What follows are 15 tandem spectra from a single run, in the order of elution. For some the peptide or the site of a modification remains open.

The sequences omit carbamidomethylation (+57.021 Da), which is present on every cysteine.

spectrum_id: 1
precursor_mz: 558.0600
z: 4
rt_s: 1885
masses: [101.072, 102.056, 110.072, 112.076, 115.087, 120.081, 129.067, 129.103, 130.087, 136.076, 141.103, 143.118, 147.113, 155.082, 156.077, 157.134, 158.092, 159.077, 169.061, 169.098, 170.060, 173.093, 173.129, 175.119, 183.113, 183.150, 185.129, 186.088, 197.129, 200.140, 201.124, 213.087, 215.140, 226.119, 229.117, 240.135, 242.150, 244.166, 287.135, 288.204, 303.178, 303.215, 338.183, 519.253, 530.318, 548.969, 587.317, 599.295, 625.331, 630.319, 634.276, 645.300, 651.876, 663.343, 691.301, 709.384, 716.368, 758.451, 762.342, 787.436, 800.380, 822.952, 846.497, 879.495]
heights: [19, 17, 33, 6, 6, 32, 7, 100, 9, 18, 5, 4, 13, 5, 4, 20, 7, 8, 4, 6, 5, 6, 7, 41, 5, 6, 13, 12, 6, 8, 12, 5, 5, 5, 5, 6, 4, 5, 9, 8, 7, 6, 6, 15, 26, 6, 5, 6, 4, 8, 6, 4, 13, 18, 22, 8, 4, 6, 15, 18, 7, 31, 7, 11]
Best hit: IATGQIAGVDKDGRPLQPHVR picked at isotope +1
Probability: 0.55
Other candidates: IATGQ(deam)IAGVDKDGRPLQPHVR 0.30
The 1 Da shift has two readings: isotope or deamidation.
Interpreted peaks (top candidate): 101.072 = Q immonium, 110.072 = H immonium, 157.134 = a2, 158.092 = y1-NH3, 175.119 = y1, 185.129 = b2, 242.150 = internal-IAG, 287.135 = internal-TGQ, 530.318 = y9^2+, 548.969 = y15^3+, 651.876 = y11^2+, 709.384 = y12^2+, 787.436 = y14^2+, 822.952 = y15^2+, 846.497 = y7, 879.495 = y16^2+

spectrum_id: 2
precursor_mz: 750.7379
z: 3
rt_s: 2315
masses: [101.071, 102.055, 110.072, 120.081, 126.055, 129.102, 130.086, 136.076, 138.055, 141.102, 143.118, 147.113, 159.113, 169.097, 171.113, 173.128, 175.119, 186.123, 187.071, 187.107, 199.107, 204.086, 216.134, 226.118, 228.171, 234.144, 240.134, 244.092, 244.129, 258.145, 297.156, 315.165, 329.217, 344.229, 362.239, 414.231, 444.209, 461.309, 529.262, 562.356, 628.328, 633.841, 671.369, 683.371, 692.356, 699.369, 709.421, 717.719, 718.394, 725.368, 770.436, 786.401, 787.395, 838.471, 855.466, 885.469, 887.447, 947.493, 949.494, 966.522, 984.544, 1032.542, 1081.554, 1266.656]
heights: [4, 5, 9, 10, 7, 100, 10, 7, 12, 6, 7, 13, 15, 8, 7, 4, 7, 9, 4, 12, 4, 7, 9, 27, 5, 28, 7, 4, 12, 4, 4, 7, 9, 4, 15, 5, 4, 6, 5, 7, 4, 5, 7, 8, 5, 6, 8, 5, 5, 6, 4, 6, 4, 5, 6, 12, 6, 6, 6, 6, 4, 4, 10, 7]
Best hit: VSGLGEKVDVGKDQEFTVKSK
Probability: 0.99
Interpreted peaks: 101.071 = Q immonium, 102.055 = E immonium, 120.081 = F immonium, 129.102 = y1-H2O, 130.086 = y1-NH3, 143.118 = internal-GL-CO, 147.113 = y1, 159.113 = a2, 169.097 = b2-H2O, 171.113 = internal-GL, 186.123 = internal-GK, 187.071 = internal-GE, 187.107 = b2, 216.134 = a3, 226.118 = b3-H2O, 228.171 = internal-KV, 234.144 = y2, 240.134 = internal-EK-H2O, 244.092 = internal-DQ, 244.129 = b3, 258.145 = internal-EK, 297.156 = internal-GEK-H2O, 315.165 = internal-GEK, 329.217 = internal-TVK, 344.229 = y3-H2O, 362.239 = y3, 414.231 = b5, 461.309 = y4, 562.356 = y5, 633.841 = y11^2+, 671.369 = b7, 683.371 = y12^2+, 709.421 = y6, 770.436 = b8, 838.471 = y7, 885.469 = b9, 947.493 = y17^2+, 949.494 = y8-NH3, 966.522 = y8, 984.544 = b10, 1032.542 = y19^2+, 1081.554 = y9, 1266.656 = y11

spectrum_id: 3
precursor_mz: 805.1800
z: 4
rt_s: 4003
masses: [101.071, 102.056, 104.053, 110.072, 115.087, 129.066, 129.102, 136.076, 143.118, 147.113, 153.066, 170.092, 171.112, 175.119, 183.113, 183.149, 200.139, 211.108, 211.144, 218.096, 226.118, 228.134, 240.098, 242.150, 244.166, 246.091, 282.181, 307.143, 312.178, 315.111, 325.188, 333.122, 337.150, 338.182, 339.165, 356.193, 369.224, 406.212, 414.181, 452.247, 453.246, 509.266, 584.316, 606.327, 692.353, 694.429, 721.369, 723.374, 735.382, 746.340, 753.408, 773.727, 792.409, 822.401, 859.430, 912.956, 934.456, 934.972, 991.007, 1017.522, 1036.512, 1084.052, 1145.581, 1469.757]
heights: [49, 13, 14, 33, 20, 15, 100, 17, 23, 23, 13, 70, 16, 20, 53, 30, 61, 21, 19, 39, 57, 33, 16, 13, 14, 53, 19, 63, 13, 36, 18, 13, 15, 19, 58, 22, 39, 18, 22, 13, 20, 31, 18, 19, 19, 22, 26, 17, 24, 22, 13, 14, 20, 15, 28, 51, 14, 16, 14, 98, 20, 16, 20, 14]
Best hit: QVQLQQEAEPLKQVQPQVQPQAHSQPPR picked at isotope +1
Probability: 0.90
Interpreted peaks: 101.071 = a1, 102.056 = E immonium, 110.072 = H immonium, 175.119 = y1, 200.139 = a2, 211.108 = b2-NH3, 228.134 = b2, 325.188 = internal-VQP, 338.182 = b3-H2O, 339.165 = b3-NH3, 356.193 = b3, 369.224 = y3, 452.247 = b4-NH3, 453.246 = internal-QVQP, 509.266 = y9^2+, 584.316 = y5, 694.429 = internal-PLKQVQ, 721.369 = y6, 735.382 = y13^2+, 792.409 = y7, 1017.522 = y9, 1036.512 = b9-H2O, 1145.581 = y10, 1469.757 = y13

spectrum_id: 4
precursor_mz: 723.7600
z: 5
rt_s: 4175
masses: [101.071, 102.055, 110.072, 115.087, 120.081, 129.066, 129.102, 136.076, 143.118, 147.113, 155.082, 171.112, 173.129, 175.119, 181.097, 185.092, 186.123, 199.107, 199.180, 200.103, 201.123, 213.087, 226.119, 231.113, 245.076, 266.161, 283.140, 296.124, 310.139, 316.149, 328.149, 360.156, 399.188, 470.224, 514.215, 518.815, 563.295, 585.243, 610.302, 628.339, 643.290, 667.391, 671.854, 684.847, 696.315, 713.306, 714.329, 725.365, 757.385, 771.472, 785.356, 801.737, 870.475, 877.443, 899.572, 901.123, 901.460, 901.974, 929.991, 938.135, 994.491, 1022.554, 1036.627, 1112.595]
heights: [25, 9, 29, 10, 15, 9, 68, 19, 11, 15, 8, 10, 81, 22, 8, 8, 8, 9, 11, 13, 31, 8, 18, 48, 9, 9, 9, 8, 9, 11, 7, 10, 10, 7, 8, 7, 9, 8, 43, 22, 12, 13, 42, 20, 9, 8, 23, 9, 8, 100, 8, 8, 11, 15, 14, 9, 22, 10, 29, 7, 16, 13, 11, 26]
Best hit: TVDPTEAAQAGGLDEDGKGPEQNPAEHKPSVIVTR picked at isotope +1
Probability: 0.85
Interpreted peaks: 101.071 = Q immonium, 102.055 = E immonium, 110.072 = H immonium, 173.129 = a2, 175.119 = y1, 201.123 = b2, 283.140 = internal-NPA, 310.139 = internal-PTE-H2O, 316.149 = b3, 328.149 = internal-PTE, 399.188 = internal-PTEA, 470.224 = internal-PTEAA, 518.815 = y9^2+, 563.295 = internal-PAEHK, 643.290 = b6, 667.391 = y12^2+, 696.315 = b7-H2O, 714.329 = b7, 771.472 = y7, 785.356 = b8, 801.737 = y22^3+, 877.443 = y25^3+, 899.572 = y8, 901.123 = y26^3+, 901.460 = y26^3+ 13C, 929.991 = y17^2+, 1022.554 = y19^2+, 1036.627 = y9

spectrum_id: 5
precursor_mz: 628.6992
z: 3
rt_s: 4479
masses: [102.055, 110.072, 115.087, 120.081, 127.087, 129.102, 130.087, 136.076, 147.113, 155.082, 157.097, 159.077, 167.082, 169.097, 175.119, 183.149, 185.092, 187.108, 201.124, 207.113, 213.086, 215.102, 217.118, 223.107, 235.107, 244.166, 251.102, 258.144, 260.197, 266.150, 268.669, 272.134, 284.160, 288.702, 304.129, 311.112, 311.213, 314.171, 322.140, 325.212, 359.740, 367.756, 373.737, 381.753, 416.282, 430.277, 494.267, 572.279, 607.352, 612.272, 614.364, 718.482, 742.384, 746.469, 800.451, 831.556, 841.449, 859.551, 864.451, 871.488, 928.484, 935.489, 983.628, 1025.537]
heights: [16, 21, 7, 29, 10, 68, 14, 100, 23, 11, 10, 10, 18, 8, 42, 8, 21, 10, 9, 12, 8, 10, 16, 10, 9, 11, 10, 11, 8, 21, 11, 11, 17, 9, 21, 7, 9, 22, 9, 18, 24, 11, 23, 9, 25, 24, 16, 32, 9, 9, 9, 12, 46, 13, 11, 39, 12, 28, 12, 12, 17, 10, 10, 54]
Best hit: RGKPPPLLPSVLGPAGGDR
Probability: 0.90
Interpreted peaks: 175.119 = y1, 266.150 = internal-PSV-H2O, 268.669 = b5^2+, 272.134 = y2-H2O, 284.160 = internal-PSV, 373.737 = b7^2+, 430.277 = b8^2+, 572.279 = y6, 612.272 = y7-NH3, 742.384 = y8, 746.469 = b7, 831.556 = a8, 841.449 = y9, 859.551 = b8, 928.484 = y10, 1025.537 = y11

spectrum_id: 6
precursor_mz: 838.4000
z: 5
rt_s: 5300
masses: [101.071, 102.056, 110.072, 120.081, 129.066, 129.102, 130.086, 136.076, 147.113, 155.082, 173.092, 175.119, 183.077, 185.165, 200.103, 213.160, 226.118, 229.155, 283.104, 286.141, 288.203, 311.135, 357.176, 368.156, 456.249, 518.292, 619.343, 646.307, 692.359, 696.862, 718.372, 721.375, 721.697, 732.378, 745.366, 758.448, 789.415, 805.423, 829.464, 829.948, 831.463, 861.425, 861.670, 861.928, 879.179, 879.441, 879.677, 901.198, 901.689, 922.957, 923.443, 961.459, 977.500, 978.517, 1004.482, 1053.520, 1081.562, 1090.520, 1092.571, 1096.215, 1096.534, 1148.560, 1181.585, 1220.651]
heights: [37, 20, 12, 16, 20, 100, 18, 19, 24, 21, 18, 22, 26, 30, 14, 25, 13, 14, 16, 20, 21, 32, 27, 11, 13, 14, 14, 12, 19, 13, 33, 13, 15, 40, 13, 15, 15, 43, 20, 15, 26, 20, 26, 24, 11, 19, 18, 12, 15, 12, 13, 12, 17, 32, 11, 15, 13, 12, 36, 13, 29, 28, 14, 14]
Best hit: EAQGN(deam)SSAGVEAAEQRPVEDGERGMKPTEGWKWTLNSGK
Probability: 0.30
Other candidates: EAQGNSSAGVEAAEQ(deam)RPVEDGERGMKPTEGWKWTLNSGK 0.20; EAQGNSSAGVEAAEQRPVEDGERGMKPTEGWKWTLNSGK picked at isotope +1 0.05
Interpreted peaks (top candidate): 101.071 = Q immonium, 102.056 = a1, 129.102 = y1-H2O, 130.086 = y1-NH3, 147.113 = y1, 173.092 = a2, 183.077 = b2-H2O, 311.135 = b3-H2O, 368.156 = b4-H2O, 518.292 = y5, 619.343 = y6, 721.375 = y19^3+, 805.423 = y7, 1081.562 = y19^2+, 1096.215 = y29^3+

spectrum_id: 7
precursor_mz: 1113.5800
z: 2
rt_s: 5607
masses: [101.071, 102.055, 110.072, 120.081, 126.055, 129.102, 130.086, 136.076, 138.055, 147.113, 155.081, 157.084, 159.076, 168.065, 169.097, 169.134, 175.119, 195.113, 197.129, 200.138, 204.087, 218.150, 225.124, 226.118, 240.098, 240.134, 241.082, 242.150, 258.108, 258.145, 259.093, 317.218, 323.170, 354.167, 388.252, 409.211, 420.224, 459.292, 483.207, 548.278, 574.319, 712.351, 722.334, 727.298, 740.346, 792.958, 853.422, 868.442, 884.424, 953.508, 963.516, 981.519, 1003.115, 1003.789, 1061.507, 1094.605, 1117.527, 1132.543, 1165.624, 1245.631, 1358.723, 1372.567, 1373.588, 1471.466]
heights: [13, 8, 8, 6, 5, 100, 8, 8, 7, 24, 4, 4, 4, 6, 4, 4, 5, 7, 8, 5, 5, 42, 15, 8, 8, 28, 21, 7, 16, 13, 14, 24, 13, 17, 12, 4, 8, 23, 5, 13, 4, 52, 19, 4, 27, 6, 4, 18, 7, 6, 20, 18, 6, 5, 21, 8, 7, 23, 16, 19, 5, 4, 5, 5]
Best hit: (pyro)-QLEEKEKLLATEQEDAAVAK
Probability: 0.99
Interpreted peaks: 101.071 = Q immonium, 102.055 = E immonium, 129.102 = y1-H2O, 130.086 = y1-NH3, 147.113 = y1, 197.129 = a2, 200.138 = y2-H2O, 218.150 = y2, 225.124 = b2, 240.098 = internal-EQ-H2O, 240.134 = internal-EK-H2O, 241.082 = internal-EE-H2O, 242.150 = internal-AAV, 258.108 = internal-EQ, 258.145 = internal-EK, 259.093 = internal-EE, 317.218 = y3, 354.167 = b3, 388.252 = y4, 459.292 = y5, 483.207 = b4, 574.319 = y6, 712.351 = a6, 722.334 = b6-H2O, 740.346 = b6, 868.442 = b7, 884.424 = b15^2+, 963.516 = b8-H2O, 981.519 = b8, 1061.507 = y10, 1094.605 = b9, 1132.543 = y11, 1245.631 = y12, 1358.723 = y13

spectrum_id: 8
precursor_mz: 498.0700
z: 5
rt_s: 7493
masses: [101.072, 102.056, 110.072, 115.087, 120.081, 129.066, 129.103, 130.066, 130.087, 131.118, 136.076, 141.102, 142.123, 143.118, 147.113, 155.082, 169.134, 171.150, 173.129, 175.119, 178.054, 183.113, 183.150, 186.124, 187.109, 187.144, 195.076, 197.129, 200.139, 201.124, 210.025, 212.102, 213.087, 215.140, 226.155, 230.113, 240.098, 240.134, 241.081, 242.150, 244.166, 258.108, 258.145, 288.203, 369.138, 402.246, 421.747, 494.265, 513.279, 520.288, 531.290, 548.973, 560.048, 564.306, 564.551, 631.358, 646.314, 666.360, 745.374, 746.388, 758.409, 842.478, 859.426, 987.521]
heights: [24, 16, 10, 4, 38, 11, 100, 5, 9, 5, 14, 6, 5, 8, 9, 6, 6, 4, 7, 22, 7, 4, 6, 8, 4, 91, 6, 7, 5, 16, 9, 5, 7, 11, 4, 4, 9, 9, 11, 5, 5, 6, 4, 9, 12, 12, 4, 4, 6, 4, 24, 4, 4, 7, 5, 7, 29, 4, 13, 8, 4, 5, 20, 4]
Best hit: TLQEQLEKAKESLKNVDENIR picked at isotope +1
Probability: 0.70
Other candidates: TLQEQ(deam)LEKAKESLKNVDENIR 0.10; TLQ(deam)EQLEKAKESLKNVDENIR 0.05
Interpreted peaks (top candidate): 101.072 = Q immonium, 102.056 = E immonium, 175.119 = y1, 187.144 = a2, 197.129 = b2-H2O, 215.140 = b2, 288.203 = y2, 402.246 = y3, 494.265 = y8^2+, 513.279 = y4-H2O, 531.290 = y4, 646.314 = y5, 758.409 = y13^2+, 859.426 = y7, 987.521 = y8

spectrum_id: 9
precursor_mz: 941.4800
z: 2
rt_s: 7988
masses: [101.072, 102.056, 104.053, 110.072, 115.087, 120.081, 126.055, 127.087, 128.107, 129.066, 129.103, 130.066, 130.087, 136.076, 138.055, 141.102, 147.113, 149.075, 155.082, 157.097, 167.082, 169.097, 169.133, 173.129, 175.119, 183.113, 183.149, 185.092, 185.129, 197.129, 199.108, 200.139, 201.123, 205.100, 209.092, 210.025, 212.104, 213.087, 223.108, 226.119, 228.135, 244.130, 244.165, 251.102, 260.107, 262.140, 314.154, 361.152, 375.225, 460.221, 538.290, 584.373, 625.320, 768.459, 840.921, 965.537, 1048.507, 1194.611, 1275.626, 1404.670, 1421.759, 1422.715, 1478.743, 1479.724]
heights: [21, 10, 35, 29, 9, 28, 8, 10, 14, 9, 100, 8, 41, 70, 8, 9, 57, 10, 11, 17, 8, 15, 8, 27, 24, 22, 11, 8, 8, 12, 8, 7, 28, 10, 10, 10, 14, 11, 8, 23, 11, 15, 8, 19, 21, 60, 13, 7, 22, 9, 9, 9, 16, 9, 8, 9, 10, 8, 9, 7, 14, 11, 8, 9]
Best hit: VTMQNLNDRLASYLDK picked at isotope +1
Probability: 0.90
Interpreted peaks: 101.072 = Q immonium, 104.053 = M immonium, 129.103 = y1-H2O, 130.087 = y1-NH3, 136.076 = Y immonium, 147.113 = y1, 173.129 = a2, 183.113 = b2-H2O, 185.129 = internal-LA, 200.139 = internal-NL-CO, 201.123 = b2, 223.108 = internal-SY-CO, 228.135 = internal-NL, 244.130 = y2-H2O, 251.102 = internal-SY, 260.107 = internal-MQ, 262.140 = y2, 314.154 = b3-H2O, 361.152 = internal-TMQ, 375.225 = y3, 460.221 = b4, 538.290 = y4, 625.320 = y5, 840.921 = y14^2+, 965.537 = y8, 1194.611 = y10, 1421.759 = y12

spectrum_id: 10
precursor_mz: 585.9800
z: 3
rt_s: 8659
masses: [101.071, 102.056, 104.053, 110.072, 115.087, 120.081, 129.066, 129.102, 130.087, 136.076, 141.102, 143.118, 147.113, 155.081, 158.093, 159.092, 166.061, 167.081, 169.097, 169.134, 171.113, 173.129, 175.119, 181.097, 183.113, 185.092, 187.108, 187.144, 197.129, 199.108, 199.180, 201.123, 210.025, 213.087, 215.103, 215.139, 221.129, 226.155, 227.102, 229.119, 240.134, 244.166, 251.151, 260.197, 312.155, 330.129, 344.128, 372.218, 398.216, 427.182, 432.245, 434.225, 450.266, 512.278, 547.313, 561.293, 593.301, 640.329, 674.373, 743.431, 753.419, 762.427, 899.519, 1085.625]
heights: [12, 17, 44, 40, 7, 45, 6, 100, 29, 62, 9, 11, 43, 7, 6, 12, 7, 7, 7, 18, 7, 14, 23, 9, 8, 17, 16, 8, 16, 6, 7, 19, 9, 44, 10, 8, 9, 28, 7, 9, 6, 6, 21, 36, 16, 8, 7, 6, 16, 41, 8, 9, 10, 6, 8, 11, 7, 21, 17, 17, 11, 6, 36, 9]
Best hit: MPDVDISVPKIEGDLK
Probability: 0.99
Interpreted peaks: 102.056 = E immonium, 104.053 = M immonium, 129.102 = y1-H2O, 130.087 = y1-NH3, 147.113 = y1, 260.197 = y2, 312.155 = internal-PDV, 330.129 = internal-DVD, 344.128 = b3, 427.182 = internal-PDVD, 432.245 = y4, 450.266 = y8^2+, 561.293 = y5, 640.329 = internal-PKIEGD, 674.373 = y6, 899.519 = y8, 1085.625 = y10

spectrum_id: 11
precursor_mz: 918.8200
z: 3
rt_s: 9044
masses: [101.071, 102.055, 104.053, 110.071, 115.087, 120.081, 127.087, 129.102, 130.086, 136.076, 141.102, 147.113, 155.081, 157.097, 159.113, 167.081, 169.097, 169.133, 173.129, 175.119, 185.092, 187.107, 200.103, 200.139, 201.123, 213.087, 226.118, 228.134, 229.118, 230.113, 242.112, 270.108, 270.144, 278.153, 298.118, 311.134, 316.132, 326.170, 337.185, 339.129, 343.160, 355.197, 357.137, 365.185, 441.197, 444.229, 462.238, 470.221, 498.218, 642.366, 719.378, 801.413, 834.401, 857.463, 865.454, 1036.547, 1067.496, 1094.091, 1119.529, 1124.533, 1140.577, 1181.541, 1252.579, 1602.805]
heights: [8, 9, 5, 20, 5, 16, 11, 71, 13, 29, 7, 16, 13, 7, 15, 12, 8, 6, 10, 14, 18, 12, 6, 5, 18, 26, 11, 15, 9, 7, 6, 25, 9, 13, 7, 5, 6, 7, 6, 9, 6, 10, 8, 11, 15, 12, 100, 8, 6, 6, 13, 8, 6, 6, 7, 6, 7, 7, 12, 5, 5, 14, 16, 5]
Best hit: VSGPDLDLNLKGPSLKGDLDASVPSMK picked at isotope +1
Probability: 0.90
Interpreted peaks: 104.053 = M immonium, 129.102 = y1-H2O, 130.086 = y1-NH3, 147.113 = y1, 159.113 = a2, 169.097 = b2-H2O, 187.107 = b2, 226.118 = b3-H2O, 242.112 = internal-SGP, 270.108 = internal-GPD, 278.153 = y2, 316.132 = internal-PSM, 326.170 = internal-PDL, 343.160 = internal-DLN, 355.197 = internal-GPSL, 357.137 = internal-SGPD, 365.185 = y3, 441.197 = internal-PDLD, 444.229 = y4-H2O, 462.238 = y4, 719.378 = y7, 801.413 = y16^2+, 834.401 = y8, 865.454 = y17^2+, 1119.529 = y11

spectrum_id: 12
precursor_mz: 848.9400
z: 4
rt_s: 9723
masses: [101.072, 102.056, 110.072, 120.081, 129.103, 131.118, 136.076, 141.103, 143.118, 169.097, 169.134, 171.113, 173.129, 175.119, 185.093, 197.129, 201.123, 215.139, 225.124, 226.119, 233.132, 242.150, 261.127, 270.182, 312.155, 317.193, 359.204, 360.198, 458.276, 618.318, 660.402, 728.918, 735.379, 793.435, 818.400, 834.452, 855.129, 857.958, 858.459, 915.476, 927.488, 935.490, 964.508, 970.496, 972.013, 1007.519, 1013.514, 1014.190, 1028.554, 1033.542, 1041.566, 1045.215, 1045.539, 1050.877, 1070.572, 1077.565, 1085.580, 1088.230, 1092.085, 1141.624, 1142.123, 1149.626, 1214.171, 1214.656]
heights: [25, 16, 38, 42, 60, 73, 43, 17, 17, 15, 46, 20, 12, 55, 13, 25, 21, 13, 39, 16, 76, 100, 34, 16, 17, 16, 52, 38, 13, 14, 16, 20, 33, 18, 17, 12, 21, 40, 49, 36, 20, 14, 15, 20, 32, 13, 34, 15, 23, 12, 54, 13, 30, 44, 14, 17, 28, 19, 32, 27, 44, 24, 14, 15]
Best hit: LQLEETDHQKNLLDEELQRLKAEATEAAR picked at isotope +1
Probability: 0.65
Other candidates: LQLEETDHQ(deam)KNLLDEELQRLKAEATEAAR 0.25
The 1 Da shift has two readings: isotope or deamidation.
Interpreted peaks (top candidate): 101.072 = Q immonium, 102.056 = E immonium, 110.072 = H immonium, 175.119 = y1, 225.124 = b2-NH3, 242.150 = b2, 317.193 = y3, 618.318 = y6, 728.918 = y13^2+, 793.435 = y14^2+, 818.400 = y8, 855.129 = y22^3+, 857.958 = y15^2+, 858.459 = y15^2+ 13C, 915.476 = y16^2+, 972.013 = y17^2+, 1028.554 = y18^2+, 1041.566 = y10-H2O, 1050.877 = y27^3+, 1085.580 = y19^2+, 1149.626 = y20^2+

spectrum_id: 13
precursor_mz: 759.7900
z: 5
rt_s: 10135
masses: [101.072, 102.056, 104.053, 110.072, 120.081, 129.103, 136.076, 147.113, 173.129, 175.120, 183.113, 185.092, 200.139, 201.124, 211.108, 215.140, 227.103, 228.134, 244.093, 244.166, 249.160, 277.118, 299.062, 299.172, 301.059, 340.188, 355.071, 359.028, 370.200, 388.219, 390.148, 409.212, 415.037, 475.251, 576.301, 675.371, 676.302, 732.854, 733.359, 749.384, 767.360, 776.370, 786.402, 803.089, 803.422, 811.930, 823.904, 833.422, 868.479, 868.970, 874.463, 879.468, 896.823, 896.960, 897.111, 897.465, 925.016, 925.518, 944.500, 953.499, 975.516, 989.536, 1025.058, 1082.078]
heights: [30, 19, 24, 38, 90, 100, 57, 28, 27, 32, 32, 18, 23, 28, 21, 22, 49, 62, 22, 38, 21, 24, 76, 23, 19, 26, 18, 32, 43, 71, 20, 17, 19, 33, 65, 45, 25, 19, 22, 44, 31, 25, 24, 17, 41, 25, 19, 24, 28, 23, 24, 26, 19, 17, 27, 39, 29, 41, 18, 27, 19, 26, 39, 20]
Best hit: RAPSVANVGSHCDLSLKIPEISIQDMTAQVTSPSGK picked at isotope +1
Probability: 0.85
Interpreted peaks: 101.072 = Q immonium, 102.056 = E immonium, 104.053 = M immonium, 110.072 = H immonium, 129.103 = y1-H2O, 147.113 = y1, 299.172 = internal-AQV, 340.188 = internal-IPE, 388.219 = y4, 475.251 = y5, 576.301 = y6, 675.371 = y7, 676.302 = b13^2+, 732.854 = b14^2+, 733.359 = b14^2+ 13C, 767.360 = b15-H2O^2+, 776.370 = b15^2+, 786.402 = y8-NH3, 803.422 = y8, 823.904 = b16-H2O^2+, 874.463 = y9, 896.960 = b17^2+, 897.465 = b17^2+ 13C, 944.500 = b18-H2O^2+, 953.499 = b18^2+, 975.516 = y10

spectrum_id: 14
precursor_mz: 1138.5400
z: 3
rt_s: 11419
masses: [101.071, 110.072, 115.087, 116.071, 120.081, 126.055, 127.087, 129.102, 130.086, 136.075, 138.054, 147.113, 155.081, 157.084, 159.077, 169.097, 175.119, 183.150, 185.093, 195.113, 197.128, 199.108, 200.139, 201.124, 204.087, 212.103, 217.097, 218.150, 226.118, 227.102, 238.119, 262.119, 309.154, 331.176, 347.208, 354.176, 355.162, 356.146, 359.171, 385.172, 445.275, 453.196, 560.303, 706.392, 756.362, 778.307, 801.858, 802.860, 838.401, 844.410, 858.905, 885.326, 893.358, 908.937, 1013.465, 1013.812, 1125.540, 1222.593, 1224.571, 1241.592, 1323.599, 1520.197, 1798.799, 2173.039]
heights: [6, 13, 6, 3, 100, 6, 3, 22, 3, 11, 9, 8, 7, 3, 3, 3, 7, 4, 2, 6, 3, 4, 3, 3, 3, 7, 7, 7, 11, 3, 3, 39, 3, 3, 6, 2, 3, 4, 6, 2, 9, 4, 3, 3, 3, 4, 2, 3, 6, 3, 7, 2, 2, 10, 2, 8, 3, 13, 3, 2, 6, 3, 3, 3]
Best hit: GGFLPPEEIKERFDSN(deam)CITPGTEFMDNLAK
Probability: 0.85
Interpreted peaks: 120.081 = F immonium, 127.087 = internal-PG-CO, 129.102 = y1-H2O, 130.086 = y1-NH3, 147.113 = y1, 155.081 = internal-PG, 159.077 = internal-GT, 195.113 = internal-PP, 199.108 = internal-TP, 200.139 = y2-H2O, 201.124 = y2-NH3, 218.150 = y2, 227.102 = internal-PE, 262.119 = b3, 356.146 = internal-PEE, 385.172 = internal-PGTE, 445.275 = y4, 453.196 = internal-PPEE, 560.303 = y5, 838.401 = y7, 1125.540 = y10, 1222.593 = y11, 1323.599 = y12, 1520.197 = y26^2+, 1798.799 = y16

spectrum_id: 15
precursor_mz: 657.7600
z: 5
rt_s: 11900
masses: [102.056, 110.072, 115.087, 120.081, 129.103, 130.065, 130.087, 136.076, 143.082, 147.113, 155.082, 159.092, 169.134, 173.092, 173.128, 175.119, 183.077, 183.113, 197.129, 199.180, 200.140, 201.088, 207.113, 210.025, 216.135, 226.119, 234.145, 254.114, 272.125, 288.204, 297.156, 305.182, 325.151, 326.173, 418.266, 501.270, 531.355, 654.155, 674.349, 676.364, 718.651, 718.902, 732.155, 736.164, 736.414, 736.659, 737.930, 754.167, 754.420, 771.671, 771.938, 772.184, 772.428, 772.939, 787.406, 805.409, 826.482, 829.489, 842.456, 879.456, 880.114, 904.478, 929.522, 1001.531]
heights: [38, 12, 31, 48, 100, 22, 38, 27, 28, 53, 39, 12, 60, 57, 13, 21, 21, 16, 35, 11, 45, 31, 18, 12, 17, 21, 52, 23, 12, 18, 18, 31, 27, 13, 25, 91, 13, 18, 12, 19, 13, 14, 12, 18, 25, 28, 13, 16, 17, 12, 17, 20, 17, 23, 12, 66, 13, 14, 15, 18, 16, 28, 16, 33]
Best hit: EAAAATQKRQELEAELAKVRAEMEVLLASK picked at isotope +1
Probability: 0.90
Interpreted peaks: 102.056 = a1, 115.087 = internal-AA-CO, 129.103 = y1-H2O, 130.087 = y1-NH3, 143.082 = internal-AA, 147.113 = y1, 173.092 = a2, 183.077 = b2-H2O, 200.140 = internal-AK, 201.088 = b2, 216.135 = y2-H2O, 234.145 = y2, 254.114 = b3-H2O, 272.125 = b3, 305.182 = y3, 325.151 = b4-H2O, 418.266 = y4, 501.270 = y9-H2O^2+, 531.355 = y5, 654.155 = precursor-NH3^5+, 772.939 = y14^2+, 829.489 = y15^2+, 929.522 = y17^2+, 1001.531 = y9-H2O

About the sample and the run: Source species: Homo sapiens. Sample conditions: material: peripheral blood mononuclear cells; treatment: inflammatory stimulation plus dexamethasone; extract: nuclear proteins; method: Q Exactive LC-MS/MS. Cleavage enzyme: trypsin. The spectra were recorded with HCD fragmentation.